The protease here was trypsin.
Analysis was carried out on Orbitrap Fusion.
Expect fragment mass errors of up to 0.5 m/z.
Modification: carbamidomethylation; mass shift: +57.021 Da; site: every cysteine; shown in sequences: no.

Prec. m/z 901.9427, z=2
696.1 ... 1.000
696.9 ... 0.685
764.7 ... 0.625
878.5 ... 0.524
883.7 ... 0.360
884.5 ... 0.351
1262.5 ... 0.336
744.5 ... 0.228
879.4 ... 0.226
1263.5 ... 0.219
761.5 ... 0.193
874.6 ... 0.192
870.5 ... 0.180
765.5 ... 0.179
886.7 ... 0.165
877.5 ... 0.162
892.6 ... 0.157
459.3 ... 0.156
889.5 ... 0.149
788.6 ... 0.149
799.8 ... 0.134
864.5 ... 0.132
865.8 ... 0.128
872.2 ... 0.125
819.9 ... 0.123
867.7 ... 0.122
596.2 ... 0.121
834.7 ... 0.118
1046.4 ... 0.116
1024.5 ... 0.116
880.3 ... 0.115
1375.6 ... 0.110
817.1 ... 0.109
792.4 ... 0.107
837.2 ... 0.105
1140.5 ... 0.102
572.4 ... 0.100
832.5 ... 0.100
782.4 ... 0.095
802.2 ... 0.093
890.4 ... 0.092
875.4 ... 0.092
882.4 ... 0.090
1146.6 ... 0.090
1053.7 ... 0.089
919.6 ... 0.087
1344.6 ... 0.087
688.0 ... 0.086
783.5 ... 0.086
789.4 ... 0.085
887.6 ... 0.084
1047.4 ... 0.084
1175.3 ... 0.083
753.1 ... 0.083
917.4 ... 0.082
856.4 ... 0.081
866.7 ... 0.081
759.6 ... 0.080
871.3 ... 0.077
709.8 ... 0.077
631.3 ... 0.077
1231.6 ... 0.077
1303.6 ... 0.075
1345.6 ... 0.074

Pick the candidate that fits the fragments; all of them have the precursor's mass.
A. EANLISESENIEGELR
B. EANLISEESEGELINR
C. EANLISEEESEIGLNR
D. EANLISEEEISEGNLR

Choice C, EANLISEEESEIGLNR. Tally of matched b and y ions: 9 for A, 12 for B, 16 for C and 14 for D.

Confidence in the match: 99%
Fragment annotation:
459.3,y4
572.4,y5
788.6,y7
789.4,y7 M+1
802.2,y14²⁺
917.4,y8
1046.4,y9
1047.4,y9 M+1
1231.6,b11
1262.5,y11
1263.5,y11 M+1
1344.6,b12
1345.6,b12 M+1
1375.6,y12